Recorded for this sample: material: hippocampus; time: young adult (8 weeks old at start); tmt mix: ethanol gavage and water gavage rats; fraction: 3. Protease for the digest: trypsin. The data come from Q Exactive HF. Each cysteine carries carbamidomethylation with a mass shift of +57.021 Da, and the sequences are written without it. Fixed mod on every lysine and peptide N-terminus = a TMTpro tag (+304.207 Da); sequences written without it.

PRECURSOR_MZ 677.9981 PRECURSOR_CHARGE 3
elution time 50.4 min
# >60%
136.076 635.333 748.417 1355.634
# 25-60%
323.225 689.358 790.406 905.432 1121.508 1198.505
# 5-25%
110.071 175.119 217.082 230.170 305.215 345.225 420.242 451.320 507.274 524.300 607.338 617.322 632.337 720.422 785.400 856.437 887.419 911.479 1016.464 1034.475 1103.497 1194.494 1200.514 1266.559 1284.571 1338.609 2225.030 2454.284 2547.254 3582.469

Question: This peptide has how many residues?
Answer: A total of 16 residues.

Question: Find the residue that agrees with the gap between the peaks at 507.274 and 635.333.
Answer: The peaks are 128.059 apart, matching glutamine (Q) with residue mass 128.059.

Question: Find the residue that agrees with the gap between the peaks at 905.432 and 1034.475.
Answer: It works out to 129.043, which fits glutamate (E) (residue mass 129.043).

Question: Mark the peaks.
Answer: 175.12 y1 +R, 345.23 y3 +AV, 632.34 y6 +GTE, 689.36 y7 +G, 790.41 y8 +T, 905.43 y9 +D, 1034.48 y10 +E, 1121.51 y11 +S, 1284.57 y12 +Y, 420.24 b1 +D, 507.27 b2 +S, 635.33 b3 +Q, 748.42 b4 +I, 911.48 b5 +Y, 887.42 y9-H2O, 1016.46 y10-H2O, 1103.50 y11-H2O, 1266.56 y12-H2O, 617.32 b3-H2O, 607.34 a3, 720.42 a4, 217.08 internal SE, 136.08 imm Y, 305.22 intact tag

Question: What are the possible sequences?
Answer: DSQIYSEDTGGTEAVR, probability 99%

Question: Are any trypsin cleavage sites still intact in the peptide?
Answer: No missed sites.

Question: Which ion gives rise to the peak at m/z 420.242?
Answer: The annotation at m/z 420.242 is b1, which stands for the first residue (D), charge 1+.